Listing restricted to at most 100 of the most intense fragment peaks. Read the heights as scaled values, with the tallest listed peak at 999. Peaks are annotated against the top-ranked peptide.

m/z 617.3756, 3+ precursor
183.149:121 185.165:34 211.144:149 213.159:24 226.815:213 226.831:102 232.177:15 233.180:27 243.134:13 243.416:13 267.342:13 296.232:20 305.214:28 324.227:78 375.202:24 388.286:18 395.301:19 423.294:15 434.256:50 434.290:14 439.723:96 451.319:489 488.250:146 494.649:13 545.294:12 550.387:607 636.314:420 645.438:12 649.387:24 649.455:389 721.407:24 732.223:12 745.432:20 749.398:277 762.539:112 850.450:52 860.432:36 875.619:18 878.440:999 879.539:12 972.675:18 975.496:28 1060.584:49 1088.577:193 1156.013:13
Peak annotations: 451.319 [y1+ +K[TMTpro]] | 550.387 [y2+ +V] | 649.455 [y3+ +V] | 762.539 [y4+ +I] | 875.619 [y5+ +L] | 972.675 [y6+ +P] | 434.256 [b1+ +[TMTpro]-E] | 636.314 [b3+ +SD] | 749.398 [b4+ +I] | 878.440 [b5+ +E] | 975.496 [b6+ +P] | 1088.577 [b7+ +L] | 434.290 [y1-NH3+] | 860.432 [b5-H2O+] | 721.407 [a4+] | 850.450 [a5+] | 1060.584 [a7+] | 183.149 [int PL-CO] | 185.165 [int IV-CO] | 211.144 [int PL] | 213.159 [int IV] | 243.134 [int IE] | 324.227 [int PLI] | 423.294 [int PLIV] | 305.214 [tag ion]
Likeliest peptide: [TMTpro]-ESDIEPLIVVK[TMTpro] (0.99)
Calculated mass: 1849.1058 Da
Explained intensity: 84%
Backbone bonds with an ion: 9 of 10
Observed mass: 1849.105 Da

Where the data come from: For digestion, trypsin was used. Tandem mass spectra were obtained on Orbitrap Fusion Lumos.